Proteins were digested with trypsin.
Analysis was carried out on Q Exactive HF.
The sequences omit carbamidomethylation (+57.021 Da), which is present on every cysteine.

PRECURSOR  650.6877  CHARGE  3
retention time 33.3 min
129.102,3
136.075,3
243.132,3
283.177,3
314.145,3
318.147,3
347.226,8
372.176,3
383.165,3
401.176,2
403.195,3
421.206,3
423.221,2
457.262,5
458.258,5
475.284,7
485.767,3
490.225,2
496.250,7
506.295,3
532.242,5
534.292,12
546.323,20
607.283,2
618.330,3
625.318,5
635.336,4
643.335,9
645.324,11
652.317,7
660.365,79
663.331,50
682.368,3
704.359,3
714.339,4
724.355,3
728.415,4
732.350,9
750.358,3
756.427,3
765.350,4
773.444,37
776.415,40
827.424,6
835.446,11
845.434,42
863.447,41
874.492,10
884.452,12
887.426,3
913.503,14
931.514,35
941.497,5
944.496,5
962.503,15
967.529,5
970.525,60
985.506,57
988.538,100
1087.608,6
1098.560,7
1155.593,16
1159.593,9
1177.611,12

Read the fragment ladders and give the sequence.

The precursor at m/z 650.6877 with charge 3+ has a neutral mass of 1949.041 Da.

Start at 19.018 (water plus a proton) and follow the y series from the C-terminus:
y(n) 347.226: +328.208 = a gap that this step does not resolve
y(n) 475.284: +128.058 = Q
y(n) 546.323: +71.039 = A
y(n) 660.365: +114.042 = N
y(n) 773.444: +113.079 = L/I
y(n) 874.492: +101.048 = T
y(n) 931.514: +57.022 = G
y(n) 988.538: +57.024 = G
y(n) 1087.608: +99.070 = V
From the last y ion up to MH+: 862.44 = a gap that this step does not resolve

b ions in order from the N-terminus, measured from a proton (1.007):
b(n) 421.206: +420.199 = a gap that this step does not resolve
b(n) 534.292: +113.086 = L/I
b(n) 663.331: +129.039 = E
b(n) 776.415: +113.084 = L/I
b(n) 863.447: +87.032 = S
b(n) 962.503: +99.056 = V
b(n) 1177.611: +215.108 = maybe K + S, or N + T, or Q + S; order not shown

Reading, N- to C-terminus: (420.199 Da)LELSVGGTLNAQ(328.208 Da) (unresolved stretches are given as masses). Any L could be I.

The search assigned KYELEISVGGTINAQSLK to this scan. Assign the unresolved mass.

Gap 420.199 -> KYE (420.201)
Gap 328.208 -> SLK (328.211)
The whole peptide comes to 1949.047 Da, against 1949.041 measured.

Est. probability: 99%
Peak annotations:
- y1-H2O, 129.10
- imm. Y, 136.08
- internal EL, 243.13
- internal NAQ, 314.15
- y3, 347.23
- internal ELE, 372.18
- internal NAQS, 401.18
- b3-H2O, 403.20
- b3, 421.21
- b7-H2O++, 423.22
- y9-H2O++, 457.26
- y4-NH3, 458.26
- y4, 475.28
- y10-H2O++, 485.77
- a4, 506.30
- b4, 534.29
- y5, 546.32
- a5, 635.34
- y6-NH3, 643.34
- b5-H2O, 645.32
- y6, 660.37
- b5, 663.33
- y7-NH3, 756.43
- y7, 773.44
- b6, 776.42
- a7, 835.45
- b7-H2O, 845.43
- b7, 863.45
- y8, 874.49
- y9-H2O, 913.50
- y9, 931.51
- b8-H2O, 944.50
- b8, 962.50
- y10-H2O, 970.53
- y10, 988.54
- y11, 1087.61
- b11-H2O, 1159.59
- b11, 1177.61